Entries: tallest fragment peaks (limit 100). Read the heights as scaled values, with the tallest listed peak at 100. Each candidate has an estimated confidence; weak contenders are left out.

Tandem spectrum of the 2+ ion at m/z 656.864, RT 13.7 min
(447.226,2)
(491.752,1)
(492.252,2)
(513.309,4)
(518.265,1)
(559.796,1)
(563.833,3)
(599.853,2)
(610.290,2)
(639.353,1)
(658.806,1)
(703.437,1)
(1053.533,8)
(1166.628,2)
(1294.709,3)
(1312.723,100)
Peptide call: DATHK[+57.0215]TVTAALK
Est. probability: 40%
Other candidates: DATH[+57.0215]KTVTAALK 35%
Observed mass: 1311.713 Da
Labelled peaks for the leading candidate: y7+ 703.437, y9++ 513.309, y10++ 563.833, b5+ 610.290, b9++ 491.752, b10+ 1053.533, b11+ 1166.628, b8-H2O++ 447.226, b10-H2O++ 518.265, precursor+ 1312.723

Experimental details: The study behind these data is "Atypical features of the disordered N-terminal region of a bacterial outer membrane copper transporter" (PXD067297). The analysed material came from Caulobacter vibrioides NA1000. Conditions of this sample: strain: NA1000; medium: PYE. The digesting enzyme was trypsin. Mass spectrometer: timsTOF Pro.